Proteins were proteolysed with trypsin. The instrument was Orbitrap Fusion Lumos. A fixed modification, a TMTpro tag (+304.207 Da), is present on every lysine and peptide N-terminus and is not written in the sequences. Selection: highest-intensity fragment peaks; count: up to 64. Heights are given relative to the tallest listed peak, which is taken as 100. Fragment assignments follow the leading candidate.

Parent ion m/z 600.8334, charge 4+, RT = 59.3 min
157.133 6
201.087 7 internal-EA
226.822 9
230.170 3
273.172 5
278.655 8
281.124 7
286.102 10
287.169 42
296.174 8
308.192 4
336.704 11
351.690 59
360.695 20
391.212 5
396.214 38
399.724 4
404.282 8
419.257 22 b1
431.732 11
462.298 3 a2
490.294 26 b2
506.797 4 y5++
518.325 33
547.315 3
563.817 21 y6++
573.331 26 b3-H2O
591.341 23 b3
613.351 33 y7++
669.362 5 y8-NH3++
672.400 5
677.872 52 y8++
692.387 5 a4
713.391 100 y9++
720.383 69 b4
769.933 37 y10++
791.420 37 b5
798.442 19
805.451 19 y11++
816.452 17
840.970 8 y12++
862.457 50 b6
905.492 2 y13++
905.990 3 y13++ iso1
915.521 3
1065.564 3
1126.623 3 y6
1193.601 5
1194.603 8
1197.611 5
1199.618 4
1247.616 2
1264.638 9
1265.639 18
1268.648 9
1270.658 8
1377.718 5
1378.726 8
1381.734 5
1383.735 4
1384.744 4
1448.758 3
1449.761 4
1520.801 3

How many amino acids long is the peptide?
Length: 16 residues.

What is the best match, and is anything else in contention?
NATEAALAEVNNQYKR, probability 0.99

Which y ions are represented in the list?
y5, y6, y7, y8, y9, y10, y11, y12 and y13.